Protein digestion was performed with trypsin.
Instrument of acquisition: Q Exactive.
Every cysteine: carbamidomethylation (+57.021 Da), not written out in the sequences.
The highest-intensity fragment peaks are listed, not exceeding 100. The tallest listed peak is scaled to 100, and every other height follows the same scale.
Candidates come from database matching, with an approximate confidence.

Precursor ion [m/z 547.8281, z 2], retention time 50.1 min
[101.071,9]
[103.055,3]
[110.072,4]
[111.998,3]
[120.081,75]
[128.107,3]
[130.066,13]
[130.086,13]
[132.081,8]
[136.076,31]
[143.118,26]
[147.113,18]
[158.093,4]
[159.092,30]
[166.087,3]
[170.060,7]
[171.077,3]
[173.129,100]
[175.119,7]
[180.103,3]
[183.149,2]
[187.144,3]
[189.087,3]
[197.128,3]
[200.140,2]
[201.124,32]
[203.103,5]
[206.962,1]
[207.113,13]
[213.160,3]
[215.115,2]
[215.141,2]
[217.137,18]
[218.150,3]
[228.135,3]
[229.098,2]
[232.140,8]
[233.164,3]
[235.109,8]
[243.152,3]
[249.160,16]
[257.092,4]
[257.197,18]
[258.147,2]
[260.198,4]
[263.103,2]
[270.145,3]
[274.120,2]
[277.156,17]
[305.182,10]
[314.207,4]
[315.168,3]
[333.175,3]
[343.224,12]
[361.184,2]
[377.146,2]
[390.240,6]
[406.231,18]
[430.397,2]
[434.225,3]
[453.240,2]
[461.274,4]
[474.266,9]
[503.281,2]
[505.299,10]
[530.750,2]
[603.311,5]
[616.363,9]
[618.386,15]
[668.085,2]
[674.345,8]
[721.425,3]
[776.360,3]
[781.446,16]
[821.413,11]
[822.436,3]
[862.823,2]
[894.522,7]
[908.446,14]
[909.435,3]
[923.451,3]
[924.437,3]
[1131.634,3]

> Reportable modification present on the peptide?
No modification to report.

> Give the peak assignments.
  147.113 y1
  218.150 y2
  305.182 y3
  406.231 y4
  505.299 y5
  618.386 y6
  781.446 y7
  894.522 y8
  201.124 b2
  314.207 b3
  130.086 y1-17
  200.140 y2-18
  173.129 a2
  390.240 internal-ILY
  136.076 imm. Y

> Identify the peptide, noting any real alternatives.
SILYLVTSAK (prob. 99%)
Likely interfering peptide: WSFAEIEGR/2 at m/z 547.77, with y1 175.119, y2 232.140, b2 274.120, y3 361.184, y4 474.266, y5 603.311, y6 674.345, y7 821.413, y8 908.446